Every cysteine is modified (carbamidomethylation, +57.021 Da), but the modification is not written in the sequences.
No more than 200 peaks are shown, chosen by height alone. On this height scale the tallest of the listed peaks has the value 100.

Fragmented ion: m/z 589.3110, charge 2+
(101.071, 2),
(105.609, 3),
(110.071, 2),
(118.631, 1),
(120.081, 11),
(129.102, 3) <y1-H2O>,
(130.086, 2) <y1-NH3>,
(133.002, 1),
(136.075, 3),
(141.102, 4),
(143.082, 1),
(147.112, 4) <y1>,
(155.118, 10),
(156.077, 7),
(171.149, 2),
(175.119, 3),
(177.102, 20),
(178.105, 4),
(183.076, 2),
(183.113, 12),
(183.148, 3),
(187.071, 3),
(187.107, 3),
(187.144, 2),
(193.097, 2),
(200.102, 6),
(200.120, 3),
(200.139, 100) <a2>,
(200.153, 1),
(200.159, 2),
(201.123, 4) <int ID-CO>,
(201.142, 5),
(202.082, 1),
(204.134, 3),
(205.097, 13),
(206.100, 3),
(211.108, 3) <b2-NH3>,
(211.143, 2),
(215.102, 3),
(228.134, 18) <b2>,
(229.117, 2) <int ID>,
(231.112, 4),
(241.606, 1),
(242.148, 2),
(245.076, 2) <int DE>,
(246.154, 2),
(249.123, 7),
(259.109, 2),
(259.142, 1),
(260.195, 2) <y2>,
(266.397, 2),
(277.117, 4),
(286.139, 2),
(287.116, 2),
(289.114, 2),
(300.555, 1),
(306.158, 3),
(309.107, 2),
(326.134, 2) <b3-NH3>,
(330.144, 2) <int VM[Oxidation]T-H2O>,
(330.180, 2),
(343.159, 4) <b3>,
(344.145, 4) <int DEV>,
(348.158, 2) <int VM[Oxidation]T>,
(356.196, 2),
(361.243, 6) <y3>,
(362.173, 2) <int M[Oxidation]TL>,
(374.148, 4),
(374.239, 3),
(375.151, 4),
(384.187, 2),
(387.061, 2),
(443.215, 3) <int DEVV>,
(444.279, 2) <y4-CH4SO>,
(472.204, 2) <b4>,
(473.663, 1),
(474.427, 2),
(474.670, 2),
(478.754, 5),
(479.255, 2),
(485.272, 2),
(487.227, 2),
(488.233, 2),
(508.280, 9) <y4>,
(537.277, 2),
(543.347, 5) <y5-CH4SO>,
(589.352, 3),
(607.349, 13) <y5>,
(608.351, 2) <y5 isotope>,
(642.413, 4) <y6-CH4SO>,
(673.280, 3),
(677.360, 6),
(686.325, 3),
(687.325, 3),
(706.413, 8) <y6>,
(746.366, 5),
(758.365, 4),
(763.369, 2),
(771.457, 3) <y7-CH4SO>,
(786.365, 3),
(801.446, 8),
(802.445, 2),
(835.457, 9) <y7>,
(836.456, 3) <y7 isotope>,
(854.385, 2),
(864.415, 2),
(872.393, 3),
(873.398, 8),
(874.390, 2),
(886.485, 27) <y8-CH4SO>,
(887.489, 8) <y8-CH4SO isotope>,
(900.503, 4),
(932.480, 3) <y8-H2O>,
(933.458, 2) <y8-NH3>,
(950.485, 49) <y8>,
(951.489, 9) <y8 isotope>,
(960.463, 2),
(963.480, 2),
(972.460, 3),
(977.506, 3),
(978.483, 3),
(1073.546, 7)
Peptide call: NIDEVVM[Oxidation]TLK, confident
PTMs: oxidation on M7; Error: +1.2 ppm; Bond coverage: 8 of 9; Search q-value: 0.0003; Protein match: Coatomer subunit beta (AXG93_369s1130, A0A176VSJ2); Residues: 348-357; Precursor neutral mass: 1176.607 Da

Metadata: The sample under study is from Marchantia polymorpha. Experimental condition: run type: fraction series; material: thallus with rhizoids; pooled conditions: Tak-1, Tak-2, Mpfer-1, Mpmri-1; extract: strong cation exchange fractionation; fraction: SCX fraction 5. The peptides result from digestion with trypsin. The instrument in this experiment was Q Exactive Plus; ions were fragmented by HCD.